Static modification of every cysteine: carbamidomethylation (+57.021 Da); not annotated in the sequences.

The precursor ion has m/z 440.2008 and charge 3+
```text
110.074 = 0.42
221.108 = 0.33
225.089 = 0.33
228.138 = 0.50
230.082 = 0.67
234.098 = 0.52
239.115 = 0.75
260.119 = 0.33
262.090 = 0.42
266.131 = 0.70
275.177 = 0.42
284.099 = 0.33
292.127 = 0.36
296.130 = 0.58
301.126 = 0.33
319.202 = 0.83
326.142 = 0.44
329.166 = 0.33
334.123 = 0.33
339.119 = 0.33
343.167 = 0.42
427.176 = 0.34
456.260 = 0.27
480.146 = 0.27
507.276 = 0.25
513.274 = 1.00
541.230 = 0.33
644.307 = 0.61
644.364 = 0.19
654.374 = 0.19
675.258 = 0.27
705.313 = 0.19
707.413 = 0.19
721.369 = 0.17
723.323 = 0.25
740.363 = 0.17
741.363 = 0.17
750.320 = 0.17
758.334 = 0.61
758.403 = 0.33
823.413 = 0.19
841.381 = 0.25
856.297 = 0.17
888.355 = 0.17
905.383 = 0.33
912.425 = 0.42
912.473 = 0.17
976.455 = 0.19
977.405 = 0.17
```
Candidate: INDAMNM[Oxidation]GHTAK, toss-up, 60%; INDAM[Oxidation]NMGHTAK, long shot, 35%
The site of the modification is ambiguous.
Observed mass: 1317.581 Da
Peak labels, assuming the first: 319.202 y3 +TAK, 456.260 y4 +H, 513.274 y5 +G, 905.383 y8 +MNM[Oxidation], 976.455 y9 +A, 228.138 b2 +IN, 343.167 b3 +D, 888.355 y8-NH3, 326.142 b3-NH3, 110.074 imm(H)

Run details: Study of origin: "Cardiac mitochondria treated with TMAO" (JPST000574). Origin (species): Mus musculus. Sample details: run type: fraction series; material: cardiac mitochondria; extract: SDS-PAGE in-gel tryptic digest. Enzyme used for proteolysis: trypsin. For these measurements the instrument was TripleTOF 5600.